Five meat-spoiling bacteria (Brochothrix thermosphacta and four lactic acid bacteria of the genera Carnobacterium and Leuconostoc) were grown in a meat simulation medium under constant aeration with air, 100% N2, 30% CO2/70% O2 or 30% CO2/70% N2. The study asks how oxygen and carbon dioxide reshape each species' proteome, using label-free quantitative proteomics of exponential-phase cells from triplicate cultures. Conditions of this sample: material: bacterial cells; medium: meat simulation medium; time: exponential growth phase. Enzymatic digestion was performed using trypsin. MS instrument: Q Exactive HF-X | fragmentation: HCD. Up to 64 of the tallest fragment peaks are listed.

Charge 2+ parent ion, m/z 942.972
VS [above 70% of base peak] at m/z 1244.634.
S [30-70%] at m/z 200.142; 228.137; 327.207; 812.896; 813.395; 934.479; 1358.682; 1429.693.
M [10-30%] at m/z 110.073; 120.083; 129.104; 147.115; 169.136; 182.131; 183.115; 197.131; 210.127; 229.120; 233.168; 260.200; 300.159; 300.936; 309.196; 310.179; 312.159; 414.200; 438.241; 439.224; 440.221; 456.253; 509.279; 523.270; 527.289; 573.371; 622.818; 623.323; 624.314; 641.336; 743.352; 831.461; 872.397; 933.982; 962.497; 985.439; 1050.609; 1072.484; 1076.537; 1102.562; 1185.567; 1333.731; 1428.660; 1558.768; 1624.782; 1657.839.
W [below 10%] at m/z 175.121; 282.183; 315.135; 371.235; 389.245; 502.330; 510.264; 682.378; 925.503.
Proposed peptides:
1. FIPVDQLEAEGYGQYR, near certain
PTMs: none; Formula: C86H125N21O27; Intensity explained: 19%; Backbone bonds with an ion: 8 of 15; Source protein: Peptide methionine sulfoxide reductase MsrB (msrB, A0A2R8A1G6); Position in protein: 126-141; Residues the ladder does not order: F1-I2, P3-V4, D5-Q6, E8-A9, G11-Y12, G13-Y15
Fragment annotation:
175.121	y1
523.270	y4
743.352	y6
872.397	y7
1072.484	y9
1185.567	y10
1428.660	y12
1624.782	y14
812.896	y14++
233.168	a2
120.083	Imm-F
813.395	y14++ M+1
Probably co-isolated: QVVEANPANMEEALEIK/2 at m/z 942.98, with y1 147.115, b2 228.137, y2 260.200, b3 327.207, y3 389.245, b4 456.253, y4 502.330, b5 527.289, y5 573.371, b6 641.336, y7 831.461, y8 962.497, y9 1076.537, y11 1244.634, y12 1358.682, y14 1558.768, y15 1657.839